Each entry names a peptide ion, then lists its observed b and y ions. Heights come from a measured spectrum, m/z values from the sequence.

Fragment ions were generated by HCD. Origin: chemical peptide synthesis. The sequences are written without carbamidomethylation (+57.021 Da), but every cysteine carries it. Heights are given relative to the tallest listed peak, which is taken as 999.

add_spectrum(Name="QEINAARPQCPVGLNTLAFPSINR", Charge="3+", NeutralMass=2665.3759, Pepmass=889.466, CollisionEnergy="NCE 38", mzs=np.array([175.119, 258.108, 289.162, 293.669, 371.193, 402.246, 485.235, 489.278, 584.780, 586.331, 633.306, 733.399, 783.411, 804.436, 880.464, 917.520, 967.499, 1008.522, 1018.568, 1020.544, 1056.063, 1091.581, 1132.611, 1148.603, 1168.553, 1205.145, 1245.695, 1302.716, 1364.674, 1401.785, 1421.695, 1498.838, 1883.980]), intensities=np.array([389, 508, 109, 64, 140, 56, 26, 122, 35, 999, 19, 581, 151, 895, 34, 391, 41, 57, 252, 51, 61, 45, 298, 146, 85, 99, 46, 279, 66, 32, 37, 80, 34]), annotation=["y1", "b2", "y2", "y5^2", "b3", "y3", "b4", "y4", "b10^2", "y5", "b11^2", "y6", "b7", "y7", "b8", "y8", "b18^2", "b9", "y9", "y18^2", "y19^2", "y20^2", "y10", "y21^2", "b10", "y22^2", "y11", "y12", "b12", "y13", "b13", "y14", "y17"])

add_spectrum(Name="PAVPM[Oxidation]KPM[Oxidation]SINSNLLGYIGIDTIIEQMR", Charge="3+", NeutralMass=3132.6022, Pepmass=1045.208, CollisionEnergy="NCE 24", mzs=np.array([169.097, 175.119, 268.166, 306.159, 434.218, 512.254, 563.261, 676.345, 756.881, 789.429, 813.423, 841.934, 890.476, 923.466, 980.008, 1005.503, 1008.518, 1084.553, 1118.587, 1122.574, 1175.609, 1288.693, 1508.778]), intensities=np.array([297, 200, 545, 106, 93, 88, 182, 223, 273, 105, 247, 115, 211, 313, 231, 390, 310, 109, 214, 185, 999, 283, 327]), annotation=["b2", "y1", "b3", "y2", "y3", "b5", "y4", "y5", "b14^2", "y6", "b15^2", "b16^2", "y7", "b17^2", "b18^2", "y8", "b19^2", "b10", "y9", "b21^2", "y10", "y11", "y13"])

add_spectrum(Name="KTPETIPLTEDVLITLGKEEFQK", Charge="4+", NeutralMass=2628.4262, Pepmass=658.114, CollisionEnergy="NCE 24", mzs=np.array([147.113, 230.150, 335.692, 384.219, 540.290, 557.293, 583.980, 596.832, 613.319, 653.374, 654.026, 670.377, 760.422, 824.943, 865.441, 875.467, 880.514, 932.009, 980.536]), intensities=np.array([44, 17, 33, 94, 58, 275, 26, 41, 24, 153, 999, 410, 95, 150, 52, 349, 57, 68, 444]), annotation=["y1", "b2", "b6^2", "b7^2", "y9^2", "b5", "y15^3", "y10^2", "b11^2", "y11^2", "y17^3", "b6", "y13^2", "y14^2", "y7", "y15^2", "b8", "y16^2", "y17^2"])

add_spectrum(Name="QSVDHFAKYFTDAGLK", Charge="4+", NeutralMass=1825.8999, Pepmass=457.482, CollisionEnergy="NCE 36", mzs=np.array([147.113, 159.113, 260.197, 315.166, 317.218, 388.255, 503.282, 604.330, 751.398, 784.362, 785.358, 914.462]), intensities=np.array([936, 346, 339, 29, 599, 999, 606, 610, 460, 45, 173, 316]), annotation=["y1", "y3^2", "y2", "b3", "y3", "y4", "y5", "y6", "y7", "b14^2", "b7", "y8"])

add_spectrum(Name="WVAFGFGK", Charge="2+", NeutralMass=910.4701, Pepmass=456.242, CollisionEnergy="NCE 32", mzs=np.array([147.113, 204.134, 278.150, 286.155, 351.203, 357.192, 408.224, 555.293, 561.282, 626.330, 725.398]), intensities=np.array([67, 370, 15, 137, 233, 25, 423, 372, 4, 999, 466]), annotation=["y1", "y2", "y5^2", "b2", "y3", "b3", "y4", "y5", "b5", "y6", "y7"])

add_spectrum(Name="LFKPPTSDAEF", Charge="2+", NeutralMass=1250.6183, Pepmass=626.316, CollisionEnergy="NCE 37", mzs=np.array([166.086, 261.160, 295.129, 443.737, 486.307, 766.325, 771.440, 863.378, 886.467, 957.504, 991.473, 1086.547]), intensities=np.array([999, 79, 69, 27, 72, 67, 23, 414, 83, 67, 111, 31]), annotation=["y1", "b2", "y2", "b8^2", "b4", "y7", "b7", "y8", "b8", "b9", "y9", "b10"])

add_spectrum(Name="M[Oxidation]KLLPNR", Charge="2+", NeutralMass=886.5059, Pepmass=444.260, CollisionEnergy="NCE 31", mzs=np.array([175.119, 276.138, 289.162, 370.742, 386.215, 389.222, 499.299, 502.306, 599.359, 612.383, 713.401, 740.478]), intensities=np.array([118, 218, 19, 61, 636, 219, 659, 70, 6, 999, 6, 100]), annotation=["y1", "b2", "y2", "y6^2", "y3", "b3", "y4", "b4", "b5", "y5", "b6", "y6"])

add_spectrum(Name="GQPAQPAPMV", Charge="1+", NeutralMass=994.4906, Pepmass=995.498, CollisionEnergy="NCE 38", mzs=np.array([186.087, 249.127, 283.140, 346.180, 354.177, 417.217, 482.236, 514.269]), intensities=np.array([262, 224, 90, 999, 241, 121, 39, 103]), annotation=["b2", "y2", "b3", "y3", "b4", "y4", "b5", "y5"])

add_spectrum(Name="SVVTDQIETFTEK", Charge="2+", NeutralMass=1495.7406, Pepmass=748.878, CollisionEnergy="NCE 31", mzs=np.array([147.113, 187.108, 276.155, 286.176, 377.203, 387.224, 498.256, 502.251, 524.271, 555.769, 606.293, 625.319, 630.309, 655.827, 743.393, 754.362, 867.446, 995.504, 1110.531, 1211.579, 1221.600, 1310.647]), intensities=np.array([90, 999, 65, 269, 198, 88, 20, 34, 151, 15, 27, 291, 27, 31, 20, 449, 305, 168, 357, 629, 15, 248]), annotation=["y1", "b2", "y2", "b3", "y3", "b4", "y8^2", "b5", "y4", "y9^2", "y10^2", "y5", "b6", "y11^2", "b7", "y6", "y7", "y8", "y9", "y10", "b11", "y11"])

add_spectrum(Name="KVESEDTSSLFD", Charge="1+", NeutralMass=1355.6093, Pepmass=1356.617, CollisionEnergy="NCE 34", mzs=np.array([228.171, 281.113, 357.213, 394.197, 444.245, 573.288, 669.309, 688.315, 789.362, 876.395, 963.427, 1076.511, 1223.579]), intensities=np.array([83, 105, 296, 25, 191, 452, 22, 999, 367, 344, 418, 549, 349]), annotation=["b2", "y2", "b3", "y3", "b4", "b5", "y6", "b6", "b7", "b8", "b9", "b10", "b11"])

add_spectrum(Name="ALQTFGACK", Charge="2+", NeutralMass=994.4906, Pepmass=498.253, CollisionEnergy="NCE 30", mzs=np.array([147.113, 185.128, 291.639, 307.143, 313.187, 378.181, 406.192, 414.235, 435.202, 462.734, 582.270, 683.318, 811.377, 924.461]), intensities=np.array([145, 361, 102, 306, 118, 87, 90, 19, 542, 32, 484, 999, 613, 18]), annotation=["y1", "b2", "y5^2", "y2", "b3", "y3", "y7^2", "b4", "y4", "y8^2", "y5", "y6", "y7", "y8"])

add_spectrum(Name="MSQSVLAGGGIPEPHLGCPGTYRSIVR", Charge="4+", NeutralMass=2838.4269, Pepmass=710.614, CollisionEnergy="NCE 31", mzs=np.array([175.119, 219.080, 347.138, 434.170, 476.272, 505.933, 524.799, 533.239, 538.284, 581.298, 604.814, 613.649, 633.325, 646.323, 651.344, 670.351, 689.358, 689.867, 708.365, 717.360, 732.044, 758.396, 769.739, 806.922, 816.414, 831.403, 871.444, 888.424, 903.469, 919.970, 976.512, 1005.023, 1033.534, 1062.044, 1097.563, 1098.561, 1154.105]), intensities=np.array([39, 24, 38, 41, 5, 25, 7, 33, 227, 10, 10, 324, 93, 16, 26, 21, 54, 78, 143, 11, 100, 44, 64, 316, 12, 6, 39, 12, 6, 999, 12, 20, 30, 105, 87, 63, 18]), annotation=["y1", "b2", "b3", "b4", "y8^2", "y13^3", "y9^2", "b5", "y14^3", "y15^3", "y10^2", "y16^3", "y11^2", "b6", "y17^3", "y18^3", "y19^3", "y12^2", "y20^3", "b7", "y21^3", "y13^2", "y22^3", "y14^2", "b17^2", "b9", "y15^2", "b10", "y26^3", "y16^2", "y17^2", "y18^2", "y19^2", "y20^2", "y21^2", "b12", "y22^2"])

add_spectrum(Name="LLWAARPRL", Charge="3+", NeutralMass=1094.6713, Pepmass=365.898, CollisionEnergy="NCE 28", mzs=np.array([132.102, 227.175, 306.701, 342.219, 385.256, 435.259, 491.801, 612.394, 683.431, 869.510]), intensities=np.array([32, 27, 12, 67, 36, 999, 475, 7, 12, 5]), annotation=["y1", "b2", "y5^2", "y6^2", "y3", "y7^2", "y8^2", "y5", "y6", "y7"])

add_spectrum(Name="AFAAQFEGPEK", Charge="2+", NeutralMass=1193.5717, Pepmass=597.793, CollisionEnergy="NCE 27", mzs=np.array([147.113, 219.113, 276.155, 290.150, 361.187, 373.208, 417.703, 430.230, 453.222, 488.740, 489.246, 559.272, 562.275, 636.314, 706.341, 765.357, 822.378, 834.399, 905.436, 976.473, 1048.473, 1123.542]), intensities=np.array([48, 854, 7, 535, 120, 75, 66, 309, 45, 74, 79, 162, 86, 24, 470, 14, 8, 381, 643, 999, 7, 15]), annotation=["y1", "b2", "y2", "b3", "b4", "y3", "y7^2", "y4", "y8^2", "y9^2", "b5", "y5", "y10^2", "b6", "y6", "b7", "b8", "y7", "y8", "y9", "b10", "y10"])